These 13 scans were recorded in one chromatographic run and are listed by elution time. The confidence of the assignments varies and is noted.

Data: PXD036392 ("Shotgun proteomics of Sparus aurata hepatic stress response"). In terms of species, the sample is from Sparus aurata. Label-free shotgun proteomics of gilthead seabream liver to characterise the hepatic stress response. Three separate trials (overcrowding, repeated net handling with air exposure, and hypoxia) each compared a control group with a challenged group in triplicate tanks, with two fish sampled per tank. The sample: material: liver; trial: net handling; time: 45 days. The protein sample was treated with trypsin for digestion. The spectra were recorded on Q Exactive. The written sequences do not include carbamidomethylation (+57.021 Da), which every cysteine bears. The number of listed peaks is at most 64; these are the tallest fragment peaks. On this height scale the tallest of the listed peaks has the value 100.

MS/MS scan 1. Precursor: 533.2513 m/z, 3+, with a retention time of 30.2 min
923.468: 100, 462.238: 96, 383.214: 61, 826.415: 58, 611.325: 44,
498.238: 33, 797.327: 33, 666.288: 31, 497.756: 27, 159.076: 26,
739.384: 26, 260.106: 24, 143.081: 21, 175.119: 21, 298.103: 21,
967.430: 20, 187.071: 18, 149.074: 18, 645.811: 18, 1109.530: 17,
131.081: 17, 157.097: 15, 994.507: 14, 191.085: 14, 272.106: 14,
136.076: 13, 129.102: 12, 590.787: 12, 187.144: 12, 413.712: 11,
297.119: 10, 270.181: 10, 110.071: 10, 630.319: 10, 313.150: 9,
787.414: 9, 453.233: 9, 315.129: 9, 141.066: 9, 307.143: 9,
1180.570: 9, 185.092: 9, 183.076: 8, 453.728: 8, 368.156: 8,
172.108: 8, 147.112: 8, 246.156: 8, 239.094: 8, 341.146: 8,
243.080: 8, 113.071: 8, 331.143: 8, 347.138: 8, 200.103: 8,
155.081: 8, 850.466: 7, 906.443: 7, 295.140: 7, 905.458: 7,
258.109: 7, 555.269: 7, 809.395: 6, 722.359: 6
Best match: (ac)-GRCNYTMRPLCK
How sure: high, 90%
Other contenders: none close
PTMs: acetylation on the N-terminus
Chemical formula: C65H108N22O19S3
Error: -0.2 ppm
Cleavages seen: 3 of 11
Order not shown by the fragments: G1-Y5, T6-L10
Peak identities: 136.076 = Imm-Y, 129.102 = y1-H2O, 453.233 = y7^2, 307.143 = y2, 147.112 = y1, 347.138 = b5^2, 905.458 = y7

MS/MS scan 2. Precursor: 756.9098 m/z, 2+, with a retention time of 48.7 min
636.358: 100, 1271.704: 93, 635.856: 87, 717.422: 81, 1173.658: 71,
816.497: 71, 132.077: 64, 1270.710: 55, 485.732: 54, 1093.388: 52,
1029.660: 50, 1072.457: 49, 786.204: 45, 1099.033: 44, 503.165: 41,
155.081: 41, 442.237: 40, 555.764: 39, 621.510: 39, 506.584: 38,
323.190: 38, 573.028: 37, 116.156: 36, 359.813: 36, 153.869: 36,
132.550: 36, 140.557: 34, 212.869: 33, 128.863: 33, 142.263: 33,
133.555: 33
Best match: NQPGGGSVVTTQVIR
How sure: high, 90%
Other contenders: none close
PTMs: none
Chemical formula: C63H109N21O22
Error: -0.4 ppm
Cleavages seen: 4 of 14
Order not shown by the fragments: N1-Q2, G4-V8, T10-R15
Peak identities: 636.358 = y13^2 iso1, 635.856 = y13^2, 717.422 = y6, 1173.658 = y12, 816.497 = y7, 1270.710 = y13

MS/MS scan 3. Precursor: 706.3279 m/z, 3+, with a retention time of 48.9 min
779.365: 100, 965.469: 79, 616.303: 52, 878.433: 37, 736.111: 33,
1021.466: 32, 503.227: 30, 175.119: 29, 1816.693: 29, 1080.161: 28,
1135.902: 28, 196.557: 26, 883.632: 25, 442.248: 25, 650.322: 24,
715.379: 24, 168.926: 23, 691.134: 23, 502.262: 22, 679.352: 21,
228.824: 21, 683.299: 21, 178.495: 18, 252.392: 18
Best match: LNEHGVNQEMSVYNTPER
How sure: high, 90%
Other contenders: none close
PTMs: none
Chemical formula: C88H137N27O32S
Error: -1.2 ppm
Cleavages seen: 8 of 17
Order not shown by the fragments: L1-V6, N7-E9, T15-E17
Peak identities: 779.365 = y6, 965.469 = y8, 616.303 = y5, 878.433 = y7, 1021.466 = b9, 175.119 = y1, 650.322 = b6, 502.262 = y4

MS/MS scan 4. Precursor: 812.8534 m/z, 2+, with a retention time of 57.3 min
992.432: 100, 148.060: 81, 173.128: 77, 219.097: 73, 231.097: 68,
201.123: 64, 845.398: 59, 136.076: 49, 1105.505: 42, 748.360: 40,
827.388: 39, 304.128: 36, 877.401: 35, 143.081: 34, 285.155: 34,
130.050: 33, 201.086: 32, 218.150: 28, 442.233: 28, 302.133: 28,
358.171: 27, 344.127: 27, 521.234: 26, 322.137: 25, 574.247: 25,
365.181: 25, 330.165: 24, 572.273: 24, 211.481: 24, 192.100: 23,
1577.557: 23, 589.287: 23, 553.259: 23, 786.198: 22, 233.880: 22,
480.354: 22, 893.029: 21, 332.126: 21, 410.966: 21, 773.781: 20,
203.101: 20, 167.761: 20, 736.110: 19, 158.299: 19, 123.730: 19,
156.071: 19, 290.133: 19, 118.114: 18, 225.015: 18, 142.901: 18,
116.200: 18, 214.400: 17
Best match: TVESATGQAMETEAAE
How sure: very high, 99%
Other contenders: none close
PTMs: none
Chemical formula: C64H105N17O30S
Error: -0.7 ppm
Cleavages seen: 7 of 15
Order not shown by the fragments: T1-V2, S4-T6, G7-A9, M10-E13
Peak identities: 148.060 = y1, 173.128 = a2, 219.097 = y2, 201.123 = b2, 845.398 = b9, 827.388 = b9-H2O, 130.050 = y1-H2O, 201.086 = y2-H2O, 302.133 = internal TEA, 358.171 = internal ATGQ, 330.165 = b3, 589.287 = b6, 332.126 = internal AME, 290.133 = y3

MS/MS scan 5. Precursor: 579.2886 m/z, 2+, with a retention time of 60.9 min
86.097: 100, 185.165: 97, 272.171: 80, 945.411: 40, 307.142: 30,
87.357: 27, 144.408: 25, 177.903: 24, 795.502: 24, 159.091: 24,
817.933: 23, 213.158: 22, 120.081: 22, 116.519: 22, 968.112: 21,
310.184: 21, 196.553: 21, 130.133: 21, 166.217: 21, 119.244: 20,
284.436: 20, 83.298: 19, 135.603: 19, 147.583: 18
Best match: LVTTSAFMCK
How sure: low, 60%
Other contenders: none close
Peak identities: 86.097 = Imm-L/I, 185.165 = a2, 945.411 = y8, 307.142 = y2, 213.158 = b2, 120.081 = Imm-F

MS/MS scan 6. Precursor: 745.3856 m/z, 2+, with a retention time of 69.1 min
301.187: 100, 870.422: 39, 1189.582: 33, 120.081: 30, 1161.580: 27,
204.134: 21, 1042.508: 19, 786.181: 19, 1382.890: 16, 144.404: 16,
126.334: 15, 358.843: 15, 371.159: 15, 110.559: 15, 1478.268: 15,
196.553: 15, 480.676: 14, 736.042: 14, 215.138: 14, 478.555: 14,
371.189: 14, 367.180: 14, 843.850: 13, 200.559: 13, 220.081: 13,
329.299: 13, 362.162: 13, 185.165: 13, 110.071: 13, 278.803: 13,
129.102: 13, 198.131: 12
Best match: RLQDEIDATFPGK
How sure: high, 90%
Other contenders: none close
PTMs: none
Chemical formula: C65H104N18O22
Error: -0.4 ppm
Cleavages seen: 4 of 12
Order not shown by the fragments: R1-D7, A8-T9, G12-K13
Peak identities: 301.187 = y3, 870.422 = b7, 1189.582 = b10, 120.081 = Imm-F, 1161.580 = a10, 204.134 = y2, 1042.508 = b9, 129.102 = y1-H2O

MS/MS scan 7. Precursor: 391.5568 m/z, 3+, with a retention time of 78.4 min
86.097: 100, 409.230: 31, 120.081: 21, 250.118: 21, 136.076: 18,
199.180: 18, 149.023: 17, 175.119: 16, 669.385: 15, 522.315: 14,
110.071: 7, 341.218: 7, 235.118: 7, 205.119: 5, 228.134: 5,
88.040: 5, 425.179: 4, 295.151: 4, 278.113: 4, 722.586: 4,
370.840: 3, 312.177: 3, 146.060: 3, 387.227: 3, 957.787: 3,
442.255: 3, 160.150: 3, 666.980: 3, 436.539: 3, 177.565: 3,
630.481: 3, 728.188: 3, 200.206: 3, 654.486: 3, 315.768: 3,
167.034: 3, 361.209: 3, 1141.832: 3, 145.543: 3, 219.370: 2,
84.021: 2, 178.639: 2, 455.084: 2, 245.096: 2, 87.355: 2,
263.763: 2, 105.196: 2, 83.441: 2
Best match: LINYFLPHR
How sure: very high, 98%
Other contenders: none close
PTMs: none
Chemical formula: C57H85N15O12
Error: -1.4 ppm
Cleavages seen: 6 of 8
Order not shown by the fragments: L1-N3
Peak identities: 86.097 = Imm-L/I, 409.230 = y3, 120.081 = Imm-F, 250.118 = internal NY-CO, 136.076 = Imm-Y, 199.180 = a2, 175.119 = y1, 669.385 = y5, 522.315 = y4, 110.071 = Imm-H, 341.218 = b3, 235.118 = internal PH, 205.119 = y3^2, 228.134 = internal IN, 425.179 = internal NYF, 295.151 = y2-NH3, 278.113 = internal NY, 312.177 = y2

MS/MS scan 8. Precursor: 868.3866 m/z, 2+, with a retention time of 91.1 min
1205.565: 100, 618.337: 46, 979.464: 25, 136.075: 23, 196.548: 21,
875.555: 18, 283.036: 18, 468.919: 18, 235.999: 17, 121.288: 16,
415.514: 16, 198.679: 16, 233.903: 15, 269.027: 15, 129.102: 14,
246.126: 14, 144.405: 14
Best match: GGAESEPETMEGLLCR
How sure: low, 60%
Other contenders: none close
Peak identities: 1205.565 = y10, 618.337 = y5, 979.464 = y8

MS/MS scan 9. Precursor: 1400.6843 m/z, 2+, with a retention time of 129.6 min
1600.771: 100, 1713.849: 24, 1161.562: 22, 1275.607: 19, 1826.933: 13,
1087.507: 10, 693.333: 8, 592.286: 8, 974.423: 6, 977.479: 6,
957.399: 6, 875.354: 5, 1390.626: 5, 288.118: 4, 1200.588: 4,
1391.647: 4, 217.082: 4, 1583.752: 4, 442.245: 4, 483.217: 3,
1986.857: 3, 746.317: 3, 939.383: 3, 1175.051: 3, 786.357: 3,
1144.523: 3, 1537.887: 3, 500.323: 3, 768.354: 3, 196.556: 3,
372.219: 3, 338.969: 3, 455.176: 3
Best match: MGLSNQDEVLLPLDNPSGNITGTVCR
How sure: high, 90%
Other contenders: none close
PTMs: only the fixed ones
Chemical formula: C116H194N34O42S2
Error: +0.3 ppm
Cleavages seen: 11 of 25
Order not shown by the fragments: M1-D7, P12-L13, P16-S17, G18-I20, G22-R26
Peak identities: 1600.771 = y15, 1713.849 = y16, 1161.562 = y11, 1275.607 = y12, 1826.933 = y17, 1087.507 = b10, 693.333 = y6, 592.286 = y5, 974.423 = b9, 977.479 = y9, 957.399 = b9-NH3, 875.354 = b8, 1390.626 = y13, 1200.588 = b11, 1583.752 = y15-NH3, 746.317 = b7

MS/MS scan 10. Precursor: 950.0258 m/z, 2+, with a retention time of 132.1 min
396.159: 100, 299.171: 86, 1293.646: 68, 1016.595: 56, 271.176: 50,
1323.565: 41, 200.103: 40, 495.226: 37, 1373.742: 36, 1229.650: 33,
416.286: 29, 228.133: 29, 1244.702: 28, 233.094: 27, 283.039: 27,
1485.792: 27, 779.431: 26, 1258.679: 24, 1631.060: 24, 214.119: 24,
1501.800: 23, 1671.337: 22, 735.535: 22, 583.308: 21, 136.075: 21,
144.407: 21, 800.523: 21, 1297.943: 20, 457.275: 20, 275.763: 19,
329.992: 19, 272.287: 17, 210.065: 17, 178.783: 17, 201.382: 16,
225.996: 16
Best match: AGAVVQEDISEASLIIGVK
How sure: high, 90%
Other contenders: none close
PTMs: none
Chemical formula: C83H143N21O29
Error: +0.5 ppm
Cleavages seen: 8 of 18
Order not shown by the fragments: A1-A3, D8-I9, S10-E11, A12-I15, I16-K19
Peak identities: 299.171 = b4, 1016.595 = y10, 271.176 = a4, 200.103 = b3, 1373.742 = y13, 416.286 = y4, 228.133 = internal GAV, 1244.702 = y12, 1501.800 = y14, 800.523 = y8

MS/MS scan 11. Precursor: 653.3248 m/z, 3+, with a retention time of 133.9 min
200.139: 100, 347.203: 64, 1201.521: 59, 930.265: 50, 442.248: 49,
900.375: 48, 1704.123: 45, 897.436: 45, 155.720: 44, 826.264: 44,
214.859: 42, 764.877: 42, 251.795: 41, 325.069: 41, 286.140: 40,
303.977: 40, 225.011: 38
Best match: NITTTLLGMLGHDEDATR
How sure: low, 60%
Other contenders: none close
Peak identities: 200.139 = a2, 347.203 = y3, 1201.521 = y11, 900.375 = y8, 764.877 = y14^2

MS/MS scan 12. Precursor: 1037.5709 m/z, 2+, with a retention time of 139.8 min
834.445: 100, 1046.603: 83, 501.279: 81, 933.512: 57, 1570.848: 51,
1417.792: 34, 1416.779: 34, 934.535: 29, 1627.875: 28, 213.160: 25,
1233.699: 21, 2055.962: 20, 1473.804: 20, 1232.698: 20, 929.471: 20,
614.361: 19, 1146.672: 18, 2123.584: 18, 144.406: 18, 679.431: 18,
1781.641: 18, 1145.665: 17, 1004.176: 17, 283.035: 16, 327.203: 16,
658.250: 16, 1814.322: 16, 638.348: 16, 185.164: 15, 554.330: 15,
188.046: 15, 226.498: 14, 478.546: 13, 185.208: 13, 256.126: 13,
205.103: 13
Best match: VLFSGPGPSSVLVGYLPQTR
How sure: very high, 99%
Other contenders: none close
PTMs: none
Chemical formula: C96H152N24O27
Error: +0.7 ppm
Cleavages seen: 12 of 19
Order not shown by the fragments: V1-L2, F3-S4, P8-S9, G14-Y15, P17-R20
Peak identities: 834.445 = y7, 1046.603 = y9, 501.279 = y4, 933.512 = y8, 1570.848 = y15, 1417.792 = y13 iso1, 1416.779 = y13, 1627.875 = y16, 213.160 = b2, 1233.699 = y11 iso1, 1473.804 = y14, 1232.698 = y11, 929.471 = b10, 614.361 = y5, 1146.672 = y10 iso1, 1145.665 = y10, 185.164 = a2

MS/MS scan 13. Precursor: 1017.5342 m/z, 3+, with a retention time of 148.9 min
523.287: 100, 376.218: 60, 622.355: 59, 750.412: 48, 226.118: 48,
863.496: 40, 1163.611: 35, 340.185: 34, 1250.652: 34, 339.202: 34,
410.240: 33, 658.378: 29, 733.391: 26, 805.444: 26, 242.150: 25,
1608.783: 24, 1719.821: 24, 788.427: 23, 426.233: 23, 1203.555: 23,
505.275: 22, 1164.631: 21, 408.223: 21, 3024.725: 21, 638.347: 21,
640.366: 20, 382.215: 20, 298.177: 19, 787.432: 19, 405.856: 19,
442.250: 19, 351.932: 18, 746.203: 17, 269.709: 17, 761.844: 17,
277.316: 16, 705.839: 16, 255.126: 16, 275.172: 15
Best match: TTLQTLFPQIAVETEQSNWLQVFTQK
How sure: high, 90%
Other contenders: none close
PTMs: none
Chemical formula: C139H216N34O43
Error: +1.5 ppm
Cleavages seen: 10 of 25
Order not shown by the fragments: T1-L6, P8-Q16, N18-W19, Q25-K26
Peak identities: 523.287 = y4, 376.218 = y3, 622.355 = y5, 750.412 = y6, 226.118 = internal PQ, 863.496 = y7, 1163.611 = y9, 1250.652 = y10, 339.202 = internal PQI, 410.240 = internal PQIA, 658.378 = b6, 733.391 = y6-NH3, 805.444 = b7, 242.150 = internal LQ, 1719.821 = y14-H2O, 426.233 = b4-H2O, 505.275 = y4-H2O, 638.347 = internal PQIAVE, 640.366 = b6-H2O, 298.177 = b3-H2O, 787.432 = b7-H2O, 275.172 = y2